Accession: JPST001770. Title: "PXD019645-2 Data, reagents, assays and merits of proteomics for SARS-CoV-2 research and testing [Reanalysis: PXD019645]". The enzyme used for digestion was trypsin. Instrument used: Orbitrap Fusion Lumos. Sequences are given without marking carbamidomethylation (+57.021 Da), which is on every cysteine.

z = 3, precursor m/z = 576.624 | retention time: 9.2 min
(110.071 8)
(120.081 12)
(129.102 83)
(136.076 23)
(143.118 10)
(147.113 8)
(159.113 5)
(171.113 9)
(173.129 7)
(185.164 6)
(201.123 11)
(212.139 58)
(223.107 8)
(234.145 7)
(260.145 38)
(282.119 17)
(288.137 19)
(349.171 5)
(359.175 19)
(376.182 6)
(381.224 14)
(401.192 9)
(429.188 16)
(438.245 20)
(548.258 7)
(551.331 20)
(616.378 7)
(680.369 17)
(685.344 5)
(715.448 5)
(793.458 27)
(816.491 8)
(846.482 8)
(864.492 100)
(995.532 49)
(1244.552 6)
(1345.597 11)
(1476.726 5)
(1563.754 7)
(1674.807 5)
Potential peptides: {"AVLVTGGDCGLGHALCK": "90%"}
Monoisotopic mass: 1726.8495 Da; Explained intensity: 20%; Bonds covered: 5 of 16; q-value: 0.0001
Annotated peaks:
ion	m/z
y(1)-H2O	129.10
y(13)	1345.60
a(2)	143.12
b(2)	171.11
imm(H)	110.07
y(1)	147.11
y(12)	1244.55
y(6)	685.34